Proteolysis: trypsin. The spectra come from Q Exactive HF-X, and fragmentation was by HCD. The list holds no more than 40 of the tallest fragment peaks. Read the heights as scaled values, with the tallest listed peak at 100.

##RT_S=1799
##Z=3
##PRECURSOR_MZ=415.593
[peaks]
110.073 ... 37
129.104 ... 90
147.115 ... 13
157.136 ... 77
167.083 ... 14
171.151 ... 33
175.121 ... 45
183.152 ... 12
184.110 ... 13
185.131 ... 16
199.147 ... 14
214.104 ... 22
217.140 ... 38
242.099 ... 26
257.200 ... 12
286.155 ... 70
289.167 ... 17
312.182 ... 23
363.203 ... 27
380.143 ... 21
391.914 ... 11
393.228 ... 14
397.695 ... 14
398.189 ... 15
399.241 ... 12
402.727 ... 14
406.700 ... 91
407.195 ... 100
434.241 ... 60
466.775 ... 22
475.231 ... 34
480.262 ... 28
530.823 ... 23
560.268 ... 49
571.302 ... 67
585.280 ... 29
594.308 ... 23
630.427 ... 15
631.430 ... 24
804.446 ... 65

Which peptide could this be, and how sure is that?
ALKKPLNSFAR (99%)

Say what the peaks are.
157.136 a2; 175.121 y1; 185.131 b2; 391.914 y10+++; 393.228 y3; 402.727 y7++; 466.775 y8++; 480.262 y4; 530.823 y9++; 594.308 y5; 804.446 y7